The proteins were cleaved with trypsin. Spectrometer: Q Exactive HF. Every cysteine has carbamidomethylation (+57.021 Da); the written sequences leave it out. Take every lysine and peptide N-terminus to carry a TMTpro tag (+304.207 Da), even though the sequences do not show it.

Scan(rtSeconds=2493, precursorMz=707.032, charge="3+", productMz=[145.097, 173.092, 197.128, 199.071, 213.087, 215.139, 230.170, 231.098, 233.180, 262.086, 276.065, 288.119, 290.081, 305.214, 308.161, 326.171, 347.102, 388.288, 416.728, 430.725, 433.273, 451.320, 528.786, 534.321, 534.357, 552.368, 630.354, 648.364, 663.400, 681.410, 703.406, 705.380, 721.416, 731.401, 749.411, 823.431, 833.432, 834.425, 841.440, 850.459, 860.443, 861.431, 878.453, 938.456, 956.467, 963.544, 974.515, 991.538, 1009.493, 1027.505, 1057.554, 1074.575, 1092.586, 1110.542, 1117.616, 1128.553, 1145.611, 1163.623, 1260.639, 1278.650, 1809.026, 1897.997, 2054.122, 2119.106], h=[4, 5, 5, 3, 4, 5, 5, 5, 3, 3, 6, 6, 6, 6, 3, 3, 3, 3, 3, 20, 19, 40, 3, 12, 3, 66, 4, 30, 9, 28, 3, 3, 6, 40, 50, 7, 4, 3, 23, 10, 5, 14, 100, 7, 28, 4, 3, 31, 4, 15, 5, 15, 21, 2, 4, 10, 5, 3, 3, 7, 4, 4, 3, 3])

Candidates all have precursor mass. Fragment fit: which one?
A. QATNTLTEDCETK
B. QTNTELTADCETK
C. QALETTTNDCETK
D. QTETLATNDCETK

Answer: B
Series b and y, matched ions: 8 for A, 16 for B, 8 for C and 9 for D.

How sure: 0.99
Matched peaks:
878.453  b5
552.368  y2
749.411  b4
731.401  b4-H2O
451.320  y1
991.538  b6
648.364  b3
956.467  y5
681.410  y3
841.440  y4
1092.586  b7
433.273  b1
1074.575  b7-H2O
1027.505  y6
861.431  b5-NH3
534.321  b2
850.459  a5
1128.553  y7
663.400  y3-H2O
1278.650  b9
938.456  y5-H2O
823.431  y4-H2O
305.214  intact tag
288.119  int. TAD
276.065  int. DC
290.081  int. CE
721.416  a4
173.092  int. TA
197.128  int. LT-H2O
860.443  b5-H2O
1145.611  b8-H2O
215.139  int. LT
231.098  int. TE
145.097  int. TA-CO
630.354  b3-H2O
213.087  int. TE-H2O
963.544  a6
1009.493  y6-H2O
1163.623  b8
974.515  b6-NH3
262.086  int. CE-CO
347.102  int. ADC
534.357  y2-H2O
1260.639  b9-H2O
1110.542  y7-H2O